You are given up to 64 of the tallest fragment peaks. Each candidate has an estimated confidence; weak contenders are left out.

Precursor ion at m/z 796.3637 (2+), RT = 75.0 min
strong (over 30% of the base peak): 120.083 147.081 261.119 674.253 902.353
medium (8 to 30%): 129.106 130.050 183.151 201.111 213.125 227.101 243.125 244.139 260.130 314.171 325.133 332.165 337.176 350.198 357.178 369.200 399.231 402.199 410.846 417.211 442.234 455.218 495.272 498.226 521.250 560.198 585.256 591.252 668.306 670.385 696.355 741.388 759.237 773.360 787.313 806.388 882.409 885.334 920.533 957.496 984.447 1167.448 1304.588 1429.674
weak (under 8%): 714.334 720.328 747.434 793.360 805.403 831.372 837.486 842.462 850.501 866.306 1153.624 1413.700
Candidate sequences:
1. DDRGDDLDVPSFLQ | 60%
Measured neutral mass: 1590.713 Da
Annotated peaks:
902.35,b8
120.08,imm. F
130.05,y1-17
787.31,b7
885.33,b8-17
805.40,y7
714.33,b13-18^2+

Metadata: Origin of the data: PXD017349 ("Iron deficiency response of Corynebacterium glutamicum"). organism=Corynebacterium glutamicum ATCC 13032. Experimental condition: strain: ATCC 13032; genotype: wild type; material: cells; medium: glucose minimal medium; time: late exponential phase; treatment: regular iron; dose: 36 µM iron. For digestion, trypsin was used. Data were collected on TripleTOF 6600.